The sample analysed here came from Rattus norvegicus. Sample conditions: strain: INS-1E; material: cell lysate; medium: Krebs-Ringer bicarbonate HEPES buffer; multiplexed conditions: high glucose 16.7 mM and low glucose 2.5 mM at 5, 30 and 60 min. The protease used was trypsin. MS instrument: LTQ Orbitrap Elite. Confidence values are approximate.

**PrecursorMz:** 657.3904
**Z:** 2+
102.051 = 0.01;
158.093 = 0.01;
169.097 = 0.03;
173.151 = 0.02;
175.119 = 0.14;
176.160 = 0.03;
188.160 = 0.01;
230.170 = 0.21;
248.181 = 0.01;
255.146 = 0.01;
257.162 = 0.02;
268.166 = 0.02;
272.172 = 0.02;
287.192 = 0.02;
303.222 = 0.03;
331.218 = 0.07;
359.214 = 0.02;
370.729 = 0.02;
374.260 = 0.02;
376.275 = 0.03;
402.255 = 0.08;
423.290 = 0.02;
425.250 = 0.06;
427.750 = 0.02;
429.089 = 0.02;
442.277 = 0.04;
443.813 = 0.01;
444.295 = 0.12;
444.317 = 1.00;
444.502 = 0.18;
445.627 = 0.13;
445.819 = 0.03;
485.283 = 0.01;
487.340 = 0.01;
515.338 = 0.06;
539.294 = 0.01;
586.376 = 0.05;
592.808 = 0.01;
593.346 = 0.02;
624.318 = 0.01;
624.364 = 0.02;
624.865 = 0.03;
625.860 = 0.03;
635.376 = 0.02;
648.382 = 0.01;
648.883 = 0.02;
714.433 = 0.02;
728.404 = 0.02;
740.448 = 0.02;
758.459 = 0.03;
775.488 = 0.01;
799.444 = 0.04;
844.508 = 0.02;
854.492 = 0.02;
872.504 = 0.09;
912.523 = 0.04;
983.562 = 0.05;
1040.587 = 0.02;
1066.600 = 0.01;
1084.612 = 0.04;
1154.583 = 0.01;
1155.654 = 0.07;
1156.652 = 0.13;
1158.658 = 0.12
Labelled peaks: 158.093 y1-17, 175.119 y1, 230.170 tag ion, 257.162 y2-17, 268.166 internal PAV, 303.222 a1, 331.218 b1, 374.260 a2, 402.255 b2, 425.250 y4-17, 442.277 y4, 487.340 a3, 515.338 b3, 539.294 y5-17, 586.376 b4, 648.382 p-18^2+, 648.883 p-17^2+, 728.404 y7, 740.448 b6-18, 758.459 b6, 799.444 y8, 844.508 a7, 854.492 b7-18, 872.504 b7, 912.523 y9, 983.562 y10, 1040.587 b9
Candidate: (tmt)-TALAATNPAVR
P(correct): 0.99
Alternative assignments: none
Calculated monoisotopic mass: 1312.7666 Da | Share of listed intensity explained: 34% | Cleavages seen: 8 of 10 | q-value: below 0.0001 | Protein: Cytoskeleton-associated protein 5 (Ckap5, A0A8I6ALB1) | Location: 762-772 | Species: Rattus norvegicus